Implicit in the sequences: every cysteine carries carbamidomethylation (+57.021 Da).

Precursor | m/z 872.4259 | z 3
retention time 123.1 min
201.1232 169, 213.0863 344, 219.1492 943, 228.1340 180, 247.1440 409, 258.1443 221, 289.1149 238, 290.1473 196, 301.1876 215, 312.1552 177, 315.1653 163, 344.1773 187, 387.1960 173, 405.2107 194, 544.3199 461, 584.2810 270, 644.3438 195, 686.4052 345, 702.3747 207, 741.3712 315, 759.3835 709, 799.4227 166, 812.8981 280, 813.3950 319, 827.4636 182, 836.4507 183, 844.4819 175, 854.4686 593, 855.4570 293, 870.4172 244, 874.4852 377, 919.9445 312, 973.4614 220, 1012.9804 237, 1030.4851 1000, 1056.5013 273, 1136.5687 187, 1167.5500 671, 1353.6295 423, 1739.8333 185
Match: FVTGVSWVDGTLWHGAGEGDQGALR
Confidence: confident, 99%
Lower-ranked matches: none
Calculated monoisotopic mass: 2614.2564 Da; Mass error: -0.2 ppm; Intensity explained: 61%; Bond coverage: 12 of 24; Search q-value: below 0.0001; Order taken from the database: F1-V2, T3-G4, G10-L12, A16-D20, Q21-R25
Fragment assignments: 544.32: y(5), 973.46: y(10), 1030.49: y(11) +G, 1167.55: y(12) +H, 584.28: y(12) 2+, 1353.63: y(13) +W, 812.90: y(16) 2+ +GTL, 1739.83: y(17) +D, 870.42: y(17) 2+, 919.94: y(18) 2+ +V, 1012.98: y(19) 2+ +W, 1056.50: y(20) 2+ +S, 247.14: b(2) +FV, 405.21: b(4) +TG, 387.20: b(4)-H2O, 759.38: b(7)-H2O, 219.15: a(2), 201.12: internal VT, 258.14: internal VTG, 813.40: y(16) 2+ isotope

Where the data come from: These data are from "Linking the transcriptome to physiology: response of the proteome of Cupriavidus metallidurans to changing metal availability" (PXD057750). The sample was prepared from Cupriavidus metallidurans CH34. Conditions of this sample: medium: Tris-buffered mineral salt medium with sodium gluconate. Proteins were digested with trypsin. Instrument: Orbitrap Exploris 480 (fragmentation by HCD).